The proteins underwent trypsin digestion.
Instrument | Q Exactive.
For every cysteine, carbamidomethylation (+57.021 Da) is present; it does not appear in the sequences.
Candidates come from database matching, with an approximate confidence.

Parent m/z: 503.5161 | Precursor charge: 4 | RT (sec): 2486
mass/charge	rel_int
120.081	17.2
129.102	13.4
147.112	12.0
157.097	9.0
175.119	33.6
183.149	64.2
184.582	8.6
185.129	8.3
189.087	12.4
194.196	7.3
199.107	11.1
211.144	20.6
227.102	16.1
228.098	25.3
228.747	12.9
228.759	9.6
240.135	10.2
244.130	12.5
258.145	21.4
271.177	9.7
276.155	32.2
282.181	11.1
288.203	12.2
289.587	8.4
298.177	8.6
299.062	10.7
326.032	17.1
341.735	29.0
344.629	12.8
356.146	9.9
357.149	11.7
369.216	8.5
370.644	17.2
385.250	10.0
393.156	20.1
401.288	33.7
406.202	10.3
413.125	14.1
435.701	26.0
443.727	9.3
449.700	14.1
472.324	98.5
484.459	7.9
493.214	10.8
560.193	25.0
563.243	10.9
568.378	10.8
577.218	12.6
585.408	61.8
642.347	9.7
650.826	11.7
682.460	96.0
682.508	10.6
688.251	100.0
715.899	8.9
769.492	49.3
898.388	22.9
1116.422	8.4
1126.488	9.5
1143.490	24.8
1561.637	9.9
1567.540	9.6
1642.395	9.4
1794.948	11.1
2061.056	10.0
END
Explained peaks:
120.081: immonium F
129.102: int GV-CO
157.097: int GV
175.119: y1+
183.149: int PI-CO
185.129: int LA
189.087: int ST
211.144: int PI
240.135: int TGV-H2O
244.130: int GVS
258.145: int TGV
271.177: y2-NH3+
282.181: int PLA
288.203: y2+
298.177: int PIS
341.735: y6++
344.629: b5++
369.216: int SPLA
385.250: y7++
393.156: b6++
401.288: y3+
413.125: b3+
449.700: b7++
472.324: y4+
493.214: b8++
560.193: b4+
563.243: b10-H2O++
568.378: y5-NH3+
585.408: y5+
682.460: y6+
688.251: b5+
769.492: y7+
898.388: b7+
1143.490: b10+
Peptide matches:
  CDHFQPISTGVSPLALIR [99%]
Modifications: only the fixed ones | Mass error: -0.2 ppm | Share of listed intensity explained: 70% | Backbone bonds with an ion: 14 of 17 | Neutral mass: 2010.035 Da | Order not fixed by the main ion series: C1-H3, T9-G10